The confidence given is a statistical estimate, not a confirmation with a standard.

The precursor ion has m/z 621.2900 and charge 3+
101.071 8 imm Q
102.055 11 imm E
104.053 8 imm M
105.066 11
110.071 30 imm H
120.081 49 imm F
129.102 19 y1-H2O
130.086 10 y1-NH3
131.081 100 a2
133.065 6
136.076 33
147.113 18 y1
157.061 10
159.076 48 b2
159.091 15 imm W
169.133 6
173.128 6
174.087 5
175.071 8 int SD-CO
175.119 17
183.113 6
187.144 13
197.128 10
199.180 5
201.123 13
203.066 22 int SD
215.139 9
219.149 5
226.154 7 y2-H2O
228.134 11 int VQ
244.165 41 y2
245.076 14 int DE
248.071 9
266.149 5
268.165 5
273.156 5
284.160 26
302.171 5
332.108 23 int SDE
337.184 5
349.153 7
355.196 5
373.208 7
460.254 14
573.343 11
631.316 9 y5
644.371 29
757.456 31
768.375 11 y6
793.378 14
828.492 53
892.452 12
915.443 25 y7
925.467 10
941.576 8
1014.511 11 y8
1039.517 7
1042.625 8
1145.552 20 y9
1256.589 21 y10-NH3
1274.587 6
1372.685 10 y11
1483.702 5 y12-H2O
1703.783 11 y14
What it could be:
* SASDEVQMVFHNSWPK (0.99)
Formula: C82H120N22O26S; Matched intensity: 56%; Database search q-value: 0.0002; Source protein: Fibroblast growth factor-binding protein 2b isoform X1 (fgfbp2b, A0AC58J152); Location: 162-177; Protein's organism: Danio rerio; Residues the ladder does not order: S1-A2, S3-E5, V6-Q7, N12-W14

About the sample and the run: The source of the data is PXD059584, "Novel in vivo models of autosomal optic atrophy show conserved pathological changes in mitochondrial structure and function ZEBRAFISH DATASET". Sample origin: Danio rerio. The study tests how loss of Opa1, the gene behind autosomal optic atrophy, affects mitochondrial proteins in vivo, using zebrafish opa1 crispant larvae. Heads of opa1 crispant and buffer-injected control larvae at about 123 hours post fertilisation were compared by label-free proteomics. Digestion protease: trypsin. Spectrometer: Q Exactive. Fragment m/z values are singly charged equivalents where a charge could be assigned, and as recorded otherwise.